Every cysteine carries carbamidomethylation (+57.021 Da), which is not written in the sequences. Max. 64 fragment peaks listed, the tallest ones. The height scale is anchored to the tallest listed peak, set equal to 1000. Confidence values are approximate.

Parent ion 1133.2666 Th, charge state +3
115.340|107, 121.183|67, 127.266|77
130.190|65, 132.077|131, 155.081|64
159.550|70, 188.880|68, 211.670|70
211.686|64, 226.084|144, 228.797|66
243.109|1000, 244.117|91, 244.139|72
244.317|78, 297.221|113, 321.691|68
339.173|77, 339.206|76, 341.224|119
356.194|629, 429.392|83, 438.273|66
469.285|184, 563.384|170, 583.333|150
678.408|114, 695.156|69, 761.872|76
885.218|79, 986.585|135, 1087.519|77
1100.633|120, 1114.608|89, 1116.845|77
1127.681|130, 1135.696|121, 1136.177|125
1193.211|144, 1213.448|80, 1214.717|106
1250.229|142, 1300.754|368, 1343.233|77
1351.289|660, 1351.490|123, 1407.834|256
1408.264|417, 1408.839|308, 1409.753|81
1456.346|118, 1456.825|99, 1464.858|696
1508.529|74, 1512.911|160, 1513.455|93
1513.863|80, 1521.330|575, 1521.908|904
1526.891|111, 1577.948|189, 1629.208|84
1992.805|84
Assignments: 1521.330 is y27 2+; 243.109 is b2; 356.194 is b3; 469.285 is b4; 226.084 is b2-NH3
Assignment: NQILNLTTDNANILLQIDNARLAADDFRLK via the M+1 peak
Confidence: speculative
Other contenders: NQILNLTTDNANILLQIDN(deam)ARLAADDFRLK, speculative; NQILNLTTDNAN(deam)ILLQIDNARLAADDFRLK, speculative; NQILNLTTDN(deam)ANILLQIDNARLAADDFRLK, speculative
Precursor neutral mass: 3396.778 Da (M+1 peak)

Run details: The sample was taken from Homo sapiens. Proteolysis was carried out with trypsin. The fragments were produced by HCD.